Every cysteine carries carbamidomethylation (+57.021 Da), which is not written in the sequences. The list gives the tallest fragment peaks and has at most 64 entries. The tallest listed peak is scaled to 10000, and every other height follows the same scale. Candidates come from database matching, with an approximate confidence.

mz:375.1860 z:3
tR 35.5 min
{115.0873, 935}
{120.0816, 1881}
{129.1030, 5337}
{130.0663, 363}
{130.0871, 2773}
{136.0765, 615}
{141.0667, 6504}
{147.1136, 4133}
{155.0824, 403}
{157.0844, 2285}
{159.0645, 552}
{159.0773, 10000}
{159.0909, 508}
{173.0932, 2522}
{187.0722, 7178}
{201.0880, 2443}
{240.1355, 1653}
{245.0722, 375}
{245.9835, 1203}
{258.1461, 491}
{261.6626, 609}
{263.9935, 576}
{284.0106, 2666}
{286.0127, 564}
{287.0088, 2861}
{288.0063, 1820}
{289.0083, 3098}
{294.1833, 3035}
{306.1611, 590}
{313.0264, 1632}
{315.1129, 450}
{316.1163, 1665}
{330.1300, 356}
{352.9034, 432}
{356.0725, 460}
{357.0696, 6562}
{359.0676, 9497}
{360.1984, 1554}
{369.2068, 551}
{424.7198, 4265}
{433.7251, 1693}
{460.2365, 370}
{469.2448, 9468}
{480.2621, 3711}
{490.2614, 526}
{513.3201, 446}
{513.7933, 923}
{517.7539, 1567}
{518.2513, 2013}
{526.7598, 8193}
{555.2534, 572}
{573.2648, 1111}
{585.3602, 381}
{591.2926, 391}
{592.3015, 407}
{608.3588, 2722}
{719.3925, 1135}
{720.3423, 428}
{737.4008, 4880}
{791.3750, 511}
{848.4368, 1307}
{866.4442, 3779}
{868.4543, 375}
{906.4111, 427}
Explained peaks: 120.0816 -> F immonium; 129.1030 -> y1-H2O; 130.0871 -> y1-NH3; 147.1136 -> y1; 159.0773 -> a2; 159.0909 -> W immonium; 173.0932 -> internal AE-CO; 187.0722 -> b2; 201.0880 -> internal AE; 240.1355 -> internal EK-H2O; 258.1461 -> internal EK; 294.1833 -> y2; 316.1163 -> internal DAE; 330.1300 -> internal AEE; 360.1984 -> y5-H2O²⁺; 369.2068 -> y5²⁺; 424.7198 -> y6-H2O²⁺; 433.7251 -> y6²⁺; 460.2365 -> y7-H2O²⁺; 469.2448 -> y7²⁺; 480.2621 -> y3; 517.7539 -> y8-H2O²⁺; 518.2513 -> y8-H2O²⁺ isotope; 526.7598 -> y8²⁺; 591.2926 -> internal EKWF; 608.3588 -> y4; 719.3925 -> y5-H2O; 737.4008 -> y5; 848.4368 -> y6-H2O; 866.4442 -> y6
Leading candidate: ADAEEKWFK [99%]
Chemical formula: C52H74N12O16 | Calculated monoisotopic mass: 1122.5346 Da | Cleavages seen: 8 of 8 | From protein: Serine/Arginine-related protein 53 (RSRC1, Q96IZ7) | Residues: 310-318 | Species: Homo sapiens | Precursor neutral mass: 1122.536 Da | Residues whose order the peaks leave open: none

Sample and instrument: Organism: Homo sapiens. Digestion of the proteins employed trypsin. Which fragmentation method? HCD.